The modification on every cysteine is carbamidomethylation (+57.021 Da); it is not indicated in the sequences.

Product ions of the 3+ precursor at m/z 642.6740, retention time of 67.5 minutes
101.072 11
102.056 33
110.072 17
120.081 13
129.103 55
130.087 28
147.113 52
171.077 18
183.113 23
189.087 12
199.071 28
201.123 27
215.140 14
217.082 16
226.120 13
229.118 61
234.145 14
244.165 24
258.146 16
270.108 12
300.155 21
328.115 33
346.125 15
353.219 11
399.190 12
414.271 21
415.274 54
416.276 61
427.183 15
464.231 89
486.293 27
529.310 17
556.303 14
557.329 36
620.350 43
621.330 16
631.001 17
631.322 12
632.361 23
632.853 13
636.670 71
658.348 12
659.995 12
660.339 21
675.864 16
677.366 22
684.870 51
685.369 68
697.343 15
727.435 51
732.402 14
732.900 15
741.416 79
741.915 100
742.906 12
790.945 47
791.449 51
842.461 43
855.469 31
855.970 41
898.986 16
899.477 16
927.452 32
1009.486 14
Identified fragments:
147.113 y1+
234.145 y2+
620.350 y11++
684.870 y12++
741.416 y13++
790.945 y14++
855.469 y15++
898.986 y16++
217.082 b2+
346.125 b3+
129.103 y1-H2O+
130.087 y1-NH3+
675.864 y12-H2O++
732.402 y13-H2O++
732.900 y13-NH3++
199.071 b2-H2O+
328.115 b3-H2O+
427.183 b4-H2O+
102.056 a1+
189.087 a2+
636.670 parent-H2O+++
300.155 int(LEG)
110.072 imm H
685.369 y12++ iso1
741.915 y13++ iso1
791.449 y14++ iso1
855.970 y15++ iso1
Best match: ESEVLEGAERVRHISSK, very high
Formula: C80H136N26O29; Error: +1.8 ppm; Intensity explained: 52%; Backbone bonds with an ion: 8 of 16; Taxon: Homo sapiens

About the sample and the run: Biological source: Homo sapiens. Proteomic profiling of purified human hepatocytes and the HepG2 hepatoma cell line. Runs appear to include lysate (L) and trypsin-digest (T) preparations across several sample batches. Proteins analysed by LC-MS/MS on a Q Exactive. Recorded for this sample: method: Q Exactive, LC-MS/MS. Digestion was done with trypsin. Method used for fragmentation: HCD.